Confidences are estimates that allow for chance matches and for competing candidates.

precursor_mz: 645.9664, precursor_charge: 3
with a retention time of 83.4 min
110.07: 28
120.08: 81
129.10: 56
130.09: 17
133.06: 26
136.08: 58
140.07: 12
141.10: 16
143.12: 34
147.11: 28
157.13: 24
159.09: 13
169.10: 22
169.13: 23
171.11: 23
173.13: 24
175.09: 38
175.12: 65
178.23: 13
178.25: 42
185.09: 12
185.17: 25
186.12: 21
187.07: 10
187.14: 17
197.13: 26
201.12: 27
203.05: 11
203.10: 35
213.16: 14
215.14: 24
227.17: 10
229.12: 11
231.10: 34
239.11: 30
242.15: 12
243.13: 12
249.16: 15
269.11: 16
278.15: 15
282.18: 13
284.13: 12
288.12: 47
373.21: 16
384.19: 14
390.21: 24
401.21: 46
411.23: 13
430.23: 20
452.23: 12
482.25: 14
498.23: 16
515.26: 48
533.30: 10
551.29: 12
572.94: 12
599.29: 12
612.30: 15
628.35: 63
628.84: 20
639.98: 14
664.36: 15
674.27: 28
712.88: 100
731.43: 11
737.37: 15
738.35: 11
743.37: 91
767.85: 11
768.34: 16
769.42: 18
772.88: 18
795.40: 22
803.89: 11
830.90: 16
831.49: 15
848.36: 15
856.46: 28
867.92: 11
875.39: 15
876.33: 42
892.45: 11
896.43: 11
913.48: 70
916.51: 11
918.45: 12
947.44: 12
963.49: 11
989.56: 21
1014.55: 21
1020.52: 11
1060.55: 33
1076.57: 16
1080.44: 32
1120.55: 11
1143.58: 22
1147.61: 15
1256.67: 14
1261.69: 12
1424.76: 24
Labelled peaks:
* 175.12 = y1 +R
* 401.21 = y3 +PE
* 515.26 = y4 +N
* 628.35 = y5 +I
* 743.37 = y6 +D
* 856.46 = y7 +L
* 913.48 = y8 +G
* 1060.55 = y9 +F
* 876.33 = b7
* 1080.44 = b9 +FG
* 768.34 = b13^2
* 384.19 = y3-NH3
* 498.23 = y4-NH3
* 896.43 = y8-NH3
* 848.36 = a7
* 110.07 = imm H
* 120.08 = imm F
* 136.08 = imm Y
* 159.09 = imm W
Potential peptides:
1. M[Oxidation]HGYQGWFGLDINPER (low)
2. MHGYQGW[Oxidation]FGLDINPER (low)
Too few site-determining ions to place the modification firmly.
Protein: Xylose isomerase (Moth_2026, Q2RGW7)
Protein's organism: Moorella thermoacetica
Measured neutral mass: 1934.877 Da
Likely also present: TEGIIPALESSHAVALAMK [z=3] - y1 147.11, b2 231.10, y2 278.15, b3 288.12, y11 1143.58, y12 1256.67, y14 1424.76

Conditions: Species sampled: Moorella thermoacetica ATCC 39073. Conditions of this sample: strain: ATCC 39073. Digest: trypsin. The instrument was Orbitrap Fusion Lumos, and the fragmentation method was HCD.